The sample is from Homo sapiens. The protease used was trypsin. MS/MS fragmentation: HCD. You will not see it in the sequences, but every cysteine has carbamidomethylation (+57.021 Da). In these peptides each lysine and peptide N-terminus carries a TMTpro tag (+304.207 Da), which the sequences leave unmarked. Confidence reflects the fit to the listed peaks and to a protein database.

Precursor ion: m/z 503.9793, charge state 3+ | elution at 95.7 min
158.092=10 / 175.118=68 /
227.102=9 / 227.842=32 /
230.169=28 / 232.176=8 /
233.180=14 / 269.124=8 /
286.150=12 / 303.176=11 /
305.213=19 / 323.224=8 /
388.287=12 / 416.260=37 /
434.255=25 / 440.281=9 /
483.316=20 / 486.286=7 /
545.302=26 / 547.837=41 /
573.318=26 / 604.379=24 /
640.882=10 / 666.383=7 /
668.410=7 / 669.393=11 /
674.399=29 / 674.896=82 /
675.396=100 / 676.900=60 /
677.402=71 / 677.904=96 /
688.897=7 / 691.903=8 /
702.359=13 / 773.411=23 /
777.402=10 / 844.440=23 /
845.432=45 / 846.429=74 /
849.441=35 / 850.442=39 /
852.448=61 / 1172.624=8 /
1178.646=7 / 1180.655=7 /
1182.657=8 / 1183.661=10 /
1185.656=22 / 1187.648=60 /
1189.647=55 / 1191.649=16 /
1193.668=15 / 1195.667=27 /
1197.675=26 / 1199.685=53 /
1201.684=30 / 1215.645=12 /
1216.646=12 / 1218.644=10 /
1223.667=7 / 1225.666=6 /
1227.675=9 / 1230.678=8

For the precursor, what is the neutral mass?
With 1.00728 as the proton mass, (m/z − 1.00728) × 3 = 1508.916 Da.

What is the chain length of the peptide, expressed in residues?
7 residues in total.

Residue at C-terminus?
R = arginine.

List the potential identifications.
* KVEELQR, 0.99

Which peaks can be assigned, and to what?
m/z 175.118: y1
m/z 303.176: y2
m/z 416.260: y3
m/z 545.302: y4
m/z 773.411: y6
m/z 483.316: b3^2+
m/z 547.837: b4^2+
m/z 604.379: b5^2+
m/z 668.410: b6^2+
m/z 158.092: y1-NH3
m/z 286.150: y2-NH3
m/z 305.213: tag ion

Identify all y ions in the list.
y1, y2, y3, y4 and y6.

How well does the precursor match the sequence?
The computed m/z is 503.9797; the error is therefore -0.7 ppm.

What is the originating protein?
Myosin-7B (MYH7B, A7E2Y1), residues 1311 to 1317; number of other genes with the same peptide: 2.